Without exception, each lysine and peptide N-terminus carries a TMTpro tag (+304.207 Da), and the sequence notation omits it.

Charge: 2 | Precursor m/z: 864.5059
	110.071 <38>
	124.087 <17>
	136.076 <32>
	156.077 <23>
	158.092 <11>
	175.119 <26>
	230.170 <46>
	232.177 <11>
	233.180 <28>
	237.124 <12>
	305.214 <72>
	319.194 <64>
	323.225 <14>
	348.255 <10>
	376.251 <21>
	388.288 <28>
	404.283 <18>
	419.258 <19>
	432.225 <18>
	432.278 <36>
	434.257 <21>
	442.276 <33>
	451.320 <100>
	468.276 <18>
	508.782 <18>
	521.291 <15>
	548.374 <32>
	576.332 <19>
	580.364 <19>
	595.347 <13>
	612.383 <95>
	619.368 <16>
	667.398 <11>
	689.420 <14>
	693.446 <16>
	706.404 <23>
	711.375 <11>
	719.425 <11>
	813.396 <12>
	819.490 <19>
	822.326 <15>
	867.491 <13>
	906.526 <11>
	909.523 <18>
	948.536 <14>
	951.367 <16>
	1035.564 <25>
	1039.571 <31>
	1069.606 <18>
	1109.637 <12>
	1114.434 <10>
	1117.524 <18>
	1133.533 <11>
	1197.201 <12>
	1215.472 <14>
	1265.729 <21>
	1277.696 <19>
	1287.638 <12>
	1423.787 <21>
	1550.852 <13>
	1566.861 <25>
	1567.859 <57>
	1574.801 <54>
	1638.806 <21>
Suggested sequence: NSLSLSEIEK (prob. 0.99)
Modified residues: only the fixed ones; Formula: C63[13C]14H132N14[15N]4O25; Calculated mass: 1726.9962 Da; Precursor error: +0.6 ppm; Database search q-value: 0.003; From protein: ADP-ribosylation factor-like protein 4A (Arl4a, P61213); Measured neutral mass: 1726.997 Da; Residues the ladder does not order: S2-L3
Fragment ions:
305.214	cleaved tag
419.258	b1
451.320	y1
580.364	y2
619.368	b3
693.446	y3
706.404	b4
819.490	b5
906.526	b6
909.523	y5
1035.564	b7
1109.637	y7
1277.696	b9

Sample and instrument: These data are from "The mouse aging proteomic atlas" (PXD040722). Species of origin: Mus musculus. Recorded for this sample: strain: C57BL/6J; genotype: wild type; mixed in run: ages 6, 15, 24 and 30 months. The proteins were cleaved with trypsin. The experiment used Orbitrap Fusion Lumos as its mass spectrometer.